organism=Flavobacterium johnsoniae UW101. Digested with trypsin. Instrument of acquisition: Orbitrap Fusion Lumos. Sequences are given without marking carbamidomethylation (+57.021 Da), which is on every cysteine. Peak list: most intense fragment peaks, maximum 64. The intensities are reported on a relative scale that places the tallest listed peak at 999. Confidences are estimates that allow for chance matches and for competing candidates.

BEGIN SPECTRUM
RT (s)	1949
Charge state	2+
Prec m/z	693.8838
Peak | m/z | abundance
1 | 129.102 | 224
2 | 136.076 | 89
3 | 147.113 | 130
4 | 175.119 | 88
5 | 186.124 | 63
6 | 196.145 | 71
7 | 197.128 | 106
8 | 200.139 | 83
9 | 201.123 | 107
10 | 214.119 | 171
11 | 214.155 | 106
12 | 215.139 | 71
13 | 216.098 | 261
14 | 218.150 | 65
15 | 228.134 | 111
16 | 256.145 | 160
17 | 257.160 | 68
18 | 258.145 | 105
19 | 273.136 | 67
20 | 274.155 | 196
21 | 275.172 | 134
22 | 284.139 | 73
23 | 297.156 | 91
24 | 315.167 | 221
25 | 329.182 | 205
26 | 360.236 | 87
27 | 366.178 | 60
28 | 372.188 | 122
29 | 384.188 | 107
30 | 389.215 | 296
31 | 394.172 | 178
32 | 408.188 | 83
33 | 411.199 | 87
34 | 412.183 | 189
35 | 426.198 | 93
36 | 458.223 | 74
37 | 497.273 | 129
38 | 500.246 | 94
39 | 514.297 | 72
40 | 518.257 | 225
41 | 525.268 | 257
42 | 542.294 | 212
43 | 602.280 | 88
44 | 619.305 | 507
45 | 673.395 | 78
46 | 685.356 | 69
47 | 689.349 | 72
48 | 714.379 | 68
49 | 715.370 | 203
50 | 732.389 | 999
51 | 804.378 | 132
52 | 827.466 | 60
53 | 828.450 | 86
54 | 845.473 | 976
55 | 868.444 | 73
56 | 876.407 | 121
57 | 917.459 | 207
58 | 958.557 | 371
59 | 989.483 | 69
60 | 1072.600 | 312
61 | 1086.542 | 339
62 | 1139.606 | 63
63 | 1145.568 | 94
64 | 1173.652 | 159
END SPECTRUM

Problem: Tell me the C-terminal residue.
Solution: Lysine, symbol K.

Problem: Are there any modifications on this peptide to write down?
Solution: No reportable modification.

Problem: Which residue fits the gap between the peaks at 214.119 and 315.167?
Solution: Spacing 101.048 -> threonine (T), residue mass 101.048.

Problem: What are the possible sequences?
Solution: GGVTNLILTENQK, probability 0.99

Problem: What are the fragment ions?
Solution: 147.113 is y1 +K | 275.172 is y2 +Q | 389.215 is y3 +N | 518.257 is y4 +E | 619.305 is y5 +T | 732.389 is y6 +L | 845.473 is y7 +I | 958.557 is y8 +L | 1072.600 is y9 +N | 1173.652 is y10 +T | 214.119 is b3 +GGV | 315.167 is b4 +T | 542.294 is b6 +NL | 129.102 is y1-H2O | 257.160 is y2-H2O | 258.145 is y2-NH3 | 372.188 is y3-NH3 | 500.246 is y4-H2O | 602.280 is y5-NH3 | 714.379 is y6-H2O | 715.370 is y6-NH3 | 827.466 is y7-H2O | 828.450 is y7-NH3 | 297.156 is b4-H2O | 411.199 is b5-H2O | 412.183 is b5-NH3 | 525.268 is b6-NH3 | 186.124 is a3 | 514.297 is a6 | 197.128 is internal-LT-H2O | 200.139 is internal-NL-CO | 201.123 is internal-VT | 215.139 is internal-LT | 216.098 is internal-TN | 228.134 is internal-NL | 329.182 is internal-TNL | 458.223 is internal-LTEN
Likely co-fragmented peptide: QLEVLDVNEEAK (2+), giving 218.150 is y2 | 689.349 is y6 | 804.378 is y7 | 917.459 is y8 | 1145.568 is y10